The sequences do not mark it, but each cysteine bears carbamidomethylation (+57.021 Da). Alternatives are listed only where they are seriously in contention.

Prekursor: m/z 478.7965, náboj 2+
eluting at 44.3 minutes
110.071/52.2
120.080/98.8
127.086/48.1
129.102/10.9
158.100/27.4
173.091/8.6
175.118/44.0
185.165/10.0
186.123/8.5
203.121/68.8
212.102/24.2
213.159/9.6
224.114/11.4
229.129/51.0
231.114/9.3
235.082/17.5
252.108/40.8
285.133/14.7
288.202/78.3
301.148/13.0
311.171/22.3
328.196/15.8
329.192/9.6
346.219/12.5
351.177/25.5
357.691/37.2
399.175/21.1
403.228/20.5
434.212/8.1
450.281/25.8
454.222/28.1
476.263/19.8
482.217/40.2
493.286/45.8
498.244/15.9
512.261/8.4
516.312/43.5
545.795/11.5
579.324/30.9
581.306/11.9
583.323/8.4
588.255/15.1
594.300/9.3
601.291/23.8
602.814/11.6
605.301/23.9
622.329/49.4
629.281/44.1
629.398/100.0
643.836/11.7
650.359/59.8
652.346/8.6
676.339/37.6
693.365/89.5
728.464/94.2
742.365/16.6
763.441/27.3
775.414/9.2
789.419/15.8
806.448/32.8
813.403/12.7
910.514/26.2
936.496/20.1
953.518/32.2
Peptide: GK(+43.01)VLIDIR, likely, 80%; else (+43.01)-GKVLIDIR, unlikely, 5%
Too few site-determining ions to place the modification firmly.
Protein match: Activated RNA polymerase II transcriptional coactivator p15 (SUB1, P53999)
Position in protein: 79-86
Protein's organism: Homo sapiens
Precursor neutral mass: 955.578 Da
Assignments (first sequence): y5 (629.398) | y6 (728.464) | y2 (288.202) | b2 (229.129) | y1 (175.118) | y4 (516.312) | y7++ (450.281) | b2-NH3 (212.102) | b3-NH3 (311.171) | y3 (403.228) | b3 (328.196)

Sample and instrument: Organism of origin: Homo sapiens. The sample: material: colon biopsy tissue; clinical group: severe ulcerative colitis; treatment: none (no infliximab history). Digestion: trypsin. The measurements used Orbitrap Exploris 480 as the mass spectrometer and HCD for fragmentation.